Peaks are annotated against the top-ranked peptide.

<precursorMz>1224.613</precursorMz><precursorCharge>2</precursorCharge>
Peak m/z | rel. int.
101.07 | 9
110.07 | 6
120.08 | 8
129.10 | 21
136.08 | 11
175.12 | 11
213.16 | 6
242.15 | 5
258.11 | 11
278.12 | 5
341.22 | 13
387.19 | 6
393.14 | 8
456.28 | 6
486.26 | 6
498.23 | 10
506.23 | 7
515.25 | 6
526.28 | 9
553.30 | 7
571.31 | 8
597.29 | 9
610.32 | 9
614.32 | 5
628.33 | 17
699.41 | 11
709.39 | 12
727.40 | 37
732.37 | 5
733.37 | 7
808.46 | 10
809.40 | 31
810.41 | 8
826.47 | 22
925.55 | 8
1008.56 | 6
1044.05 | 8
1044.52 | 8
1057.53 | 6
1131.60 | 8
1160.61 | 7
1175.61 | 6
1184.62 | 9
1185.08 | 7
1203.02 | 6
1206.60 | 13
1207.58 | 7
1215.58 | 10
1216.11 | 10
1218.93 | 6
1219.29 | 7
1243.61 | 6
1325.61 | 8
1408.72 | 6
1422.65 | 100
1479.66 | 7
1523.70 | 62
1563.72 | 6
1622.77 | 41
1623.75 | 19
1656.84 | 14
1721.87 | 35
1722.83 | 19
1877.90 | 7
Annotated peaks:
1422.65,y14
1523.70,y15
1622.77,y16
727.40,b7
809.40,y7
826.47,b8
628.33,b6
341.22,b3
709.39,b7-H2O
699.41,a7
258.11,QE internal
175.12,y1
1216.11,precursor-NH3²⁺
808.46,b8-H2O
526.28,y4
610.32,b6-H2O
101.07,Q immonium
120.08,F immonium
571.31,b5
925.55,b9
1325.61,y13
553.30,b5-H2O
1877.90,y19
213.16,b2
1008.56,b10-H2O
242.15,LQ internal
Plausible peptides: {"VLQETGVVVTPGN[-17.0265]GFGTPGEGFFR": 0.65}
Neutral mass: 2447.211 Da

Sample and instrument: Organisms in this study: Nitratidesulfovibrio vulgaris str. Hildenborough and Methanococcus maripaludis S2. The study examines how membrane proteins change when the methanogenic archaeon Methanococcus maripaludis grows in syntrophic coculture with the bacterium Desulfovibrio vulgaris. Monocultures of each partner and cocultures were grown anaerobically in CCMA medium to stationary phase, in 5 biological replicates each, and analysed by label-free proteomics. Experimental condition: material: whole cells; medium: CCMA medium, anaerobic, 37 °C; time: stationary phase. Peptides were produced with trypsin as the protease. Run on Orbitrap Exploris 480, fragmented with HCD.